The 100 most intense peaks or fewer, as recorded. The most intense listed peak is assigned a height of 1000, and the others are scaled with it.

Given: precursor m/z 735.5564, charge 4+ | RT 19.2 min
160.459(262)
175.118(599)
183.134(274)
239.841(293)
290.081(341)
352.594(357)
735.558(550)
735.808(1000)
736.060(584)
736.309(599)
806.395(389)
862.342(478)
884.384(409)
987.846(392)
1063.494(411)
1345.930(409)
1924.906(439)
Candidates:
1. C(cam)ESHQHGSEEREEGSHEQDELHHR 60%
Measured neutral mass: 2938.196 Da
Fragment annotation:
175.118,y1
806.395,y6
1063.494,y8
290.081,b2
735.558,precursor++++
735.808,precursor++++ isotope
736.060,precursor++++ 2nd isotope
736.309,precursor++++ 3rd isotope

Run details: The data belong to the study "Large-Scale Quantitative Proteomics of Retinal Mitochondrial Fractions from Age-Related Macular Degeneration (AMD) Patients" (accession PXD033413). Sample origin: Homo sapiens. Sample details: material: retinal pigment epithelium, organelle-enriched fraction; clinical group: early AMD (Minnesota Grading System stage 2). Protease used: trypsin. The experiment used Orbitrap Fusion Lumos as its mass spectrometer.